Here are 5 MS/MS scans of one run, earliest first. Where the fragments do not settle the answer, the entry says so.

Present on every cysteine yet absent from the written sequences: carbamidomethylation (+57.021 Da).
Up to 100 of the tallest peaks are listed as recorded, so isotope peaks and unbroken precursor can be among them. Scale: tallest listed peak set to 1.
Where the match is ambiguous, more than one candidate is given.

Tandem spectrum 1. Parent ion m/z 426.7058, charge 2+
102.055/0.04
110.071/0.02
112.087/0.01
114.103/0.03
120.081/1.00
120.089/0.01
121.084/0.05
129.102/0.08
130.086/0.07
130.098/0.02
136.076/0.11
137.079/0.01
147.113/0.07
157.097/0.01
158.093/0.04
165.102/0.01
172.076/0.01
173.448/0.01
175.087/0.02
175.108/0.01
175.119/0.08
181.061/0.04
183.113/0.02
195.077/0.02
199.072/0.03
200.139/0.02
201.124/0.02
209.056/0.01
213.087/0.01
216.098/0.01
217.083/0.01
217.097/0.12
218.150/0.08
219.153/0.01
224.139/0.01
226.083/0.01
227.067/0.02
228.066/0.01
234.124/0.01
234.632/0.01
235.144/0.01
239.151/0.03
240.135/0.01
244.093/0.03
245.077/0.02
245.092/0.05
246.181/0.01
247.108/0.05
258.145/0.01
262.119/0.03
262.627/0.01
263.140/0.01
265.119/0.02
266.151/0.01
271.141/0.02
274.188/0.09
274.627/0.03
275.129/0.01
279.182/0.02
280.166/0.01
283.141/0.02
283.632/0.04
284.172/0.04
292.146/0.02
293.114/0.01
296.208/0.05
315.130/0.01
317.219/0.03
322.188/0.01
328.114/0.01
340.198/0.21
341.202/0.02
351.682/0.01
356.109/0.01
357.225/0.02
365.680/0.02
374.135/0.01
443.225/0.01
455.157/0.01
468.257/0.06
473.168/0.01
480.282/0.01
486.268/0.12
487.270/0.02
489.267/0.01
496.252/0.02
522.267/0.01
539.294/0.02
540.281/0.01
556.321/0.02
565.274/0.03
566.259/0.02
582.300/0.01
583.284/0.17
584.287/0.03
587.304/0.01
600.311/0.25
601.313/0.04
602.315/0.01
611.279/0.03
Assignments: [(147.113, "y1"), (246.181, "y2"), (489.267, "y4"), (293.114, "b2"), (129.102, "y1-H2O"), (130.086, "y1-NH3"), (102.055, "a1"), (265.119, "a2"), (136.076, "imm Y"), (137.079, "imm Y iso1")]
Candidate: EYANEVK
Probability correct: 45%
Not ruled out: none

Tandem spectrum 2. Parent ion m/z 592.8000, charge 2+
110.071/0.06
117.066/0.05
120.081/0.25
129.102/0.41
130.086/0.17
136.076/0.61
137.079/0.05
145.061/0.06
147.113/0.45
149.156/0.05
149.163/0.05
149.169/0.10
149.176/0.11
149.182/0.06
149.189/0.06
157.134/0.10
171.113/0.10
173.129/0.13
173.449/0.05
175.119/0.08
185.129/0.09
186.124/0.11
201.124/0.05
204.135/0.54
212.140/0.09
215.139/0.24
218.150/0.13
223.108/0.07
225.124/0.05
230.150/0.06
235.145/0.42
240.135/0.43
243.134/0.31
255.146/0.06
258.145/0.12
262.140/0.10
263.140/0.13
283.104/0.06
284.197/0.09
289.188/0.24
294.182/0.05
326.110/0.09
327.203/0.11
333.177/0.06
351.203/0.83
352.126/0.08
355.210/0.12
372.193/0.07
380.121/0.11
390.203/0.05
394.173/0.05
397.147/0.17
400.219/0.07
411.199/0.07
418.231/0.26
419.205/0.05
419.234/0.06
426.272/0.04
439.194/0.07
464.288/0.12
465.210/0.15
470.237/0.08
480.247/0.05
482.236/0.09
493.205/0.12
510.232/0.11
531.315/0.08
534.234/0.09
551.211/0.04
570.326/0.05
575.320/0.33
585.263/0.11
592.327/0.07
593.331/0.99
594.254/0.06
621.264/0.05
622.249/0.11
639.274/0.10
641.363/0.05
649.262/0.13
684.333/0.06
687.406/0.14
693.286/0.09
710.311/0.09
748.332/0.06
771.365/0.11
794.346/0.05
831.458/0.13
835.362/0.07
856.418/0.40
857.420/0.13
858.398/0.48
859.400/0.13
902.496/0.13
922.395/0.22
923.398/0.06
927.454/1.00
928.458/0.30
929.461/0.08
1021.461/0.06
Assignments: [(147.113, "y1"), (927.454, "y7"), (258.145, "b2"), (129.102, "y1-H2O"), (130.086, "y1-NH3"), (240.135, "b2-H2O"), (1021.461, "b8-NH3"), (230.150, "a2"), (136.076, "imm Y"), (137.079, "imm Y iso1"), (928.458, "y7 iso1"), (929.461, "y7 iso2")]
Candidate: KERGCYMIK
Probability correct: 70%
Not ruled out: none

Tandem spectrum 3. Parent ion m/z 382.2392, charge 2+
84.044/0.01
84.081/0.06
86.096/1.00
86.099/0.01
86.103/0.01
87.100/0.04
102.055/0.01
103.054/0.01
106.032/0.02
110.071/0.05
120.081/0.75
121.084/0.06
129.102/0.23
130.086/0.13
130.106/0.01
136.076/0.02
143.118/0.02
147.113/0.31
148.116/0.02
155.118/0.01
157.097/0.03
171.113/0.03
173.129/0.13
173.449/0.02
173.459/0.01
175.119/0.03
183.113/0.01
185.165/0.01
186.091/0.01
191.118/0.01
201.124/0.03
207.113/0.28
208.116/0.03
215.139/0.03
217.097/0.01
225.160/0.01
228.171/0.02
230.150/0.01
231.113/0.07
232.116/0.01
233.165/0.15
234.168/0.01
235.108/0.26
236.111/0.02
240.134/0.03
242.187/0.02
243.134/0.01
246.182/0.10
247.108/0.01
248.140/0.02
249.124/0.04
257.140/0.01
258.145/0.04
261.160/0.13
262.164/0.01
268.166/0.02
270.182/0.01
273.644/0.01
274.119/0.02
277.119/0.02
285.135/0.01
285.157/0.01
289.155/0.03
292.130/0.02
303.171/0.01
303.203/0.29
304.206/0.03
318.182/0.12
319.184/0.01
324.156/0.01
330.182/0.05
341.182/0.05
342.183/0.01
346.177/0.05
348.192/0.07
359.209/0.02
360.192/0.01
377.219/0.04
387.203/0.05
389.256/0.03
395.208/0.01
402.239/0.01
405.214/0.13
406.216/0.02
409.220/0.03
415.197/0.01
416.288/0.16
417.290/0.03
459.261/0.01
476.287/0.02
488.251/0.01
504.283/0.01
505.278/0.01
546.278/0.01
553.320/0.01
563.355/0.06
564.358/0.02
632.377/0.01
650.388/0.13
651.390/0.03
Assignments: [(147.113, "y1"), (246.182, "y2"), (303.203, "y3"), (416.288, "y4"), (563.355, "y5"), (650.388, "y6"), (201.124, "b2"), (348.192, "b3"), (129.102, "y1-H2O"), (130.086, "y1-NH3"), (228.171, "y2-H2O"), (632.377, "y6-H2O"), (183.113, "b2-H2O"), (330.182, "b3-H2O"), (173.129, "a2"), (143.118, "internal-LG-CO"), (157.097, "internal-GV"), (171.113, "internal-LG"), (207.113, "internal-SF-CO"), (217.097, "internal-SF-H2O"), (233.165, "internal-FL-CO"), (235.108, "internal-SF"), (261.160, "internal-FL"), (270.182, "internal-LGV"), (318.182, "internal-FLG"), (405.214, "internal-SFLG"), (84.081, "imm K-NH3"), (86.096, "imm L/I"), (120.081, "imm F"), (87.100, "imm L/I iso1"), (121.084, "imm F iso1"), (130.106, "y1-H2O iso1"), (148.116, "y1 iso1"), (208.116, "internal-SF-CO iso1"), (234.168, "internal-FL-CO iso1"), (236.111, "internal-SF iso1"), (262.164, "internal-FL iso1"), (304.206, "y3 iso1"), (319.184, "internal-FLG iso1"), (406.216, "internal-SFLG iso1"), (417.290, "y4 iso1"), (564.358, "y5 iso1"), (651.390, "y6 iso1")]
Candidate: ISFLGVK
Probability correct: 95%
Not ruled out: none

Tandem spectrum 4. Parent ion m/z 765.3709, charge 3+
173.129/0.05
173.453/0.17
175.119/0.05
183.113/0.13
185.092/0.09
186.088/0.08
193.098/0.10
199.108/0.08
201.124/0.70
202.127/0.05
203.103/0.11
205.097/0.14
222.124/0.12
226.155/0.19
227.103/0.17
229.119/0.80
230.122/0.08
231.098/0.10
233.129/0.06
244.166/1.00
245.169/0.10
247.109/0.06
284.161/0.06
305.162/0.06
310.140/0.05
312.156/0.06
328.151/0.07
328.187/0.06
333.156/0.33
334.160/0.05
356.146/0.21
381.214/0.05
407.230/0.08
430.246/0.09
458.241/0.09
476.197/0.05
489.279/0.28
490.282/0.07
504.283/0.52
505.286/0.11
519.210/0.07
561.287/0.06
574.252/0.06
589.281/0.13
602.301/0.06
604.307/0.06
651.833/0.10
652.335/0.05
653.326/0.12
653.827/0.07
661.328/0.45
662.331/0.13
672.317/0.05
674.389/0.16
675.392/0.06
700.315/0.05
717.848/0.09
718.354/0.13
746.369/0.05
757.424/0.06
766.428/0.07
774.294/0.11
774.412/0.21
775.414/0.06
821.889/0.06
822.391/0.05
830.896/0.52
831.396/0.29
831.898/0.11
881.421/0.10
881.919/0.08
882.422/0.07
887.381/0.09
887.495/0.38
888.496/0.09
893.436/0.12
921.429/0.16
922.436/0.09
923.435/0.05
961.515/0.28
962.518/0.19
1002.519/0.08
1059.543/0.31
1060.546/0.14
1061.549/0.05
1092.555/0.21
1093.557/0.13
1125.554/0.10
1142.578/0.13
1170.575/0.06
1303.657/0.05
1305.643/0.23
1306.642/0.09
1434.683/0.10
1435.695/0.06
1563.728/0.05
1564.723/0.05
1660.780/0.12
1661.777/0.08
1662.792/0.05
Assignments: -
Candidate: unassigned

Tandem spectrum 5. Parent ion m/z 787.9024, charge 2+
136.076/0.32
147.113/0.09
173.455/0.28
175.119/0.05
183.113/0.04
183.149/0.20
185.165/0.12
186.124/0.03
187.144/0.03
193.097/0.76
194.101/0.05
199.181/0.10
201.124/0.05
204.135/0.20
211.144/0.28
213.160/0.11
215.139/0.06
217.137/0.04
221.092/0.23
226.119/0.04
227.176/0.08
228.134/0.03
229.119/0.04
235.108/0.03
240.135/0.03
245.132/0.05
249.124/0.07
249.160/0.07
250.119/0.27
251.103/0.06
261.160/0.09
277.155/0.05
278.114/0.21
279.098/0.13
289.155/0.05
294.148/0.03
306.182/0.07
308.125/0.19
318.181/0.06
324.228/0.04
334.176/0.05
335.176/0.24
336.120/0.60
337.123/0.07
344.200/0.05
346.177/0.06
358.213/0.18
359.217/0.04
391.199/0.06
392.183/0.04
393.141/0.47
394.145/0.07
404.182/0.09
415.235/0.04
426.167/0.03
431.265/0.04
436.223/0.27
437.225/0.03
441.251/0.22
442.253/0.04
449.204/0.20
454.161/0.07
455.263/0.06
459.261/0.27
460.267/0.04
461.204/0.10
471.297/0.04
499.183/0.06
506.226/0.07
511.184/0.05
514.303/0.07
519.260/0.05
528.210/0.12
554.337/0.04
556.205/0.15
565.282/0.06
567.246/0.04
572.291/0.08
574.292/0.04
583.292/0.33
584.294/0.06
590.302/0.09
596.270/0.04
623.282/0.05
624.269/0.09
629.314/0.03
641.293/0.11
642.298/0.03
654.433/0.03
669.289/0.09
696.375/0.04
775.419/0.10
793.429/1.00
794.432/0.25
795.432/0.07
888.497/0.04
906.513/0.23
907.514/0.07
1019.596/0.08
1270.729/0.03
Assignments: -
Candidate: not identified

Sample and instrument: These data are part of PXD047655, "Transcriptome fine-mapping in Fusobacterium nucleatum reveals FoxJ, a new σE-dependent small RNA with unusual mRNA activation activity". Material from Fusobacterium nucleatum subsp. nucleatum ATCC 23726 was analysed. The proteins underwent trypsin digestion. For these measurements the instrument was Orbitrap Fusion and fragmentation was done by HCD.